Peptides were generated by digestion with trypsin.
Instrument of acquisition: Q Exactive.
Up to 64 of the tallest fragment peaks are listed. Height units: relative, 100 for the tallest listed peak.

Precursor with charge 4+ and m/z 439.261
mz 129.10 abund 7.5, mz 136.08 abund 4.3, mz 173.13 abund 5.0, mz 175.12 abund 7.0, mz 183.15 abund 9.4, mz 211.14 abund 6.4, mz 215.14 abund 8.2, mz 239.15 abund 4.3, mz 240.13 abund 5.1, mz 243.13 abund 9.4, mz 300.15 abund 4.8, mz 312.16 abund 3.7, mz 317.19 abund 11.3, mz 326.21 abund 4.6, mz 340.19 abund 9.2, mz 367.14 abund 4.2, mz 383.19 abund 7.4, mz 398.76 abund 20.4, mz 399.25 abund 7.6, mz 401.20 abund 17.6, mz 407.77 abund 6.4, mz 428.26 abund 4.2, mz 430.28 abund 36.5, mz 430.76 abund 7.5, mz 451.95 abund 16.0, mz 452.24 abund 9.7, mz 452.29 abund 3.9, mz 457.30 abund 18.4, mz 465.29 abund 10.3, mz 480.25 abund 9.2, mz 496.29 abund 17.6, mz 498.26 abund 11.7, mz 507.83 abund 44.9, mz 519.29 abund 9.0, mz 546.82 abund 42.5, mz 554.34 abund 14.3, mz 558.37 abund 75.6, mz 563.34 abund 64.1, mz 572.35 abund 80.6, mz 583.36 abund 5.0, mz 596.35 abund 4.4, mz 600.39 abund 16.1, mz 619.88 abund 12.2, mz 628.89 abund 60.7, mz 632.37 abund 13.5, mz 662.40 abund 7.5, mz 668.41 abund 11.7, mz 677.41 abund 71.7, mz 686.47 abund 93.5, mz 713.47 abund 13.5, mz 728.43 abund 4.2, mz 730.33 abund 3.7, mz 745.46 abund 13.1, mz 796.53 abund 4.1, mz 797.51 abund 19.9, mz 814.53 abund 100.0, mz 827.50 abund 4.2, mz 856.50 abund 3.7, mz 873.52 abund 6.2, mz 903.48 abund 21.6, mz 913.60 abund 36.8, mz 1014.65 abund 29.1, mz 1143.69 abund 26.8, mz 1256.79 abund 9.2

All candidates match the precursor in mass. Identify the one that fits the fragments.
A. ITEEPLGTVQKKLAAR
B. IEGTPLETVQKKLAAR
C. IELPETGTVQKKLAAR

IEGTPLETVQKKLAAR, labeled B. Matching b and y ions: 12 for A, 20 for B and 12 for C.

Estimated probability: 99%
Fragment annotation:
m/z 814.53: y7
m/z 686.47: y6
m/z 572.35: y10 2+
m/z 558.37: y5
m/z 677.41: y12 2+
m/z 563.34: y10-H2O 2+
m/z 628.89: y11 2+
m/z 507.83: y9 2+
m/z 913.60: y8
m/z 430.28: y4
m/z 1014.65: y9
m/z 1143.69: y10
m/z 797.51: y7-NH3
m/z 457.30: y8 2+
m/z 401.20: b4
m/z 451.95: y12 3+
m/z 619.88: y11-H2O 2+
m/z 498.26: b5
m/z 668.41: y12-H2O 2+
m/z 317.19: y3
m/z 183.15: PL-CO internal
m/z 243.13: b2
m/z 340.19: PLE internal
m/z 480.25: b5-H2O
m/z 215.14: a2
m/z 399.25: y7-NH3 2+
m/z 383.19: b4-H2O
m/z 175.12: y1
m/z 211.14: PL internal
m/z 407.77: y7 2+
m/z 300.15: b3